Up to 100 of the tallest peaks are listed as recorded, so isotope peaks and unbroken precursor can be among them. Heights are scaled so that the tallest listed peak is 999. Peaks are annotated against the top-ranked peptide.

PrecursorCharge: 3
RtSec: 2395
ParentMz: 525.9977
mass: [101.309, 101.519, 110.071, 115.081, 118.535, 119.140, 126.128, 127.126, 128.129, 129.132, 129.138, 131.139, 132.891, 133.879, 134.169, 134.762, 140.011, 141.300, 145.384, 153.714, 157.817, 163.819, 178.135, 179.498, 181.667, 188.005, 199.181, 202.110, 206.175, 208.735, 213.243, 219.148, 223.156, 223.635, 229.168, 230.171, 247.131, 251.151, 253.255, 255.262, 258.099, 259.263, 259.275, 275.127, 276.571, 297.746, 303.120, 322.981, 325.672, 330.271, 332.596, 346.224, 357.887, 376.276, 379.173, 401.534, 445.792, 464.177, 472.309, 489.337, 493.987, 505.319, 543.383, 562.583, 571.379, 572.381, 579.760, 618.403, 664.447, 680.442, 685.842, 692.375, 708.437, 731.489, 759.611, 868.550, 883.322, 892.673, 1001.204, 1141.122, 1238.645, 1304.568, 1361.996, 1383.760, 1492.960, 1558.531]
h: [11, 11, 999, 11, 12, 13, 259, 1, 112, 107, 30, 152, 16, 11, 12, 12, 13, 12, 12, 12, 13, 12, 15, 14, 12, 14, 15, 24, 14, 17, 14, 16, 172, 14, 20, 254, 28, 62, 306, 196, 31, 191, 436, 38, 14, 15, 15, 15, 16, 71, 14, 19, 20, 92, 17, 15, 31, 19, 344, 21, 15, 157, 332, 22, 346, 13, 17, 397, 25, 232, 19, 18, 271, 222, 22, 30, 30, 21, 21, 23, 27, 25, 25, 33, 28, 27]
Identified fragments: y1 at 376.276; y2 at 505.319; y3 at 618.403; y4 at 731.489; y5 at 868.550; b2 at 472.309; b3 at 571.379; b4 at 708.437; a1 at 330.271; a3 at 543.383; a4 at 680.442; HI-CO internal at 223.156; HH-CO internal at 247.131; HI internal at 251.151; HH internal at 275.127; imm(H) at 110.071; tag ion at 230.171; reporter at 126.128; reporter at 127.126; reporter at 128.129; reporter at 129.132; reporter at 129.138; reporter at 131.139; b3 13C at 572.381
Top candidate: K[+229.1629]NVHHIIEK[+229.1629]
Match confidence: probable
Other contenders: none
Modifications: a TMT 6/10/11-plex tag on K1 and a TMT 6/10/11-plex tag on K9 | Elemental formula: C66[13C]8H124N18[15N]2O17 | Monoisotopic mass: 1574.9662 Da | Mass error: +3.2 ppm | Protein's organism: Mytilus galloprovincialis | Neutral mass: 1574.971 Da | Order not shown by the fragments: K1-N2

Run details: Sample organism: Mytilus galloprovincialis. Digestion of the proteins employed trypsin. These spectra were measured on LTQ Orbitrap Elite.